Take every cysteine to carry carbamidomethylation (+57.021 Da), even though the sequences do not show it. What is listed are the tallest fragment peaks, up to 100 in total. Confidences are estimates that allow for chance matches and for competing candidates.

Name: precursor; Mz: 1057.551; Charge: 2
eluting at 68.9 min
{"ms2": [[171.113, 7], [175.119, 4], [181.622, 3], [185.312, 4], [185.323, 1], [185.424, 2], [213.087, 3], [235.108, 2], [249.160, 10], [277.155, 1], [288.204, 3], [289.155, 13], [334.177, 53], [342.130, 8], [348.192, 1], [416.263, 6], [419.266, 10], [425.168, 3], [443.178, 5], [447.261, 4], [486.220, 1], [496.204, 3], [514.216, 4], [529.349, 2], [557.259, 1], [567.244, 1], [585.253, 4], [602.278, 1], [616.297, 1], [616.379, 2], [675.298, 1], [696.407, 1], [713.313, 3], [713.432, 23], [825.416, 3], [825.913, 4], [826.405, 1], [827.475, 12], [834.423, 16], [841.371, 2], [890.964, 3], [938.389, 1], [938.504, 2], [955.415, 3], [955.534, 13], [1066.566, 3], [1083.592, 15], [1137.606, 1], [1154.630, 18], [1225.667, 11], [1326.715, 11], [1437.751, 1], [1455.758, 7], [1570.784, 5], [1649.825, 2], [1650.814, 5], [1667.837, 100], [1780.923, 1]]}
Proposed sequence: VAYIPDETAAQQNPSLQLR [99%]
Molecular formula: C92H148N26O31 | Calculated mass: 2113.0804 Da | Matched intensity: 89% | Bonds covered: 17 of 18 | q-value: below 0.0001
Peak labels: 171.113 -> b2 | 175.119 -> y1 | 213.087 -> int PD | 235.108 -> int AY | 249.160 -> int YI-28 | 277.155 -> int YI | 288.204 -> y2 | 334.177 -> b3 | 342.130 -> int PDE | 348.192 -> int AYI | 416.263 -> y3 | 419.266 -> a4 | 443.178 -> int PDET | 447.261 -> b4 | 514.216 -> int PDETA | 529.349 -> y4 | 585.253 -> int PDETAA | 616.379 -> y5 | 696.407 -> y6-17 | 713.432 -> y6 | 825.416 -> y15-18^2 | 825.913 -> y15-17^2 | 827.475 -> y7 | 834.423 -> y15^2 | 890.964 -> y16^2 | 938.504 -> y8-17 | 955.534 -> y8 | 1066.566 -> y9-17 | 1083.592 -> y9 | 1137.606 -> y10-17 | 1154.630 -> y10 | 1225.667 -> y11 | 1326.715 -> y12 | 1437.751 -> y13-18 | 1455.758 -> y13 | 1570.784 -> y14 | 1649.825 -> y15-18 | 1650.814 -> y15-17 | 1667.837 -> y15 | 1780.923 -> y16

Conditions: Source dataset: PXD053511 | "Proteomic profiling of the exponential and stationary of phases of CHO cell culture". Taxon: Cricetulus griseus. Experimental condition: strain: CHO-K1GS (non-antibody producing); material: cell pellet; medium: CD FortiCHO with 4 mM L-glutamine; treatment: cycloheximide before harvest; dose: 100 µg/ml for 5 min; time: 96 h (exponential phase). The digesting enzyme was trypsin. Note that the data were acquired on Orbitrap Eclipse with HCD fragmentation.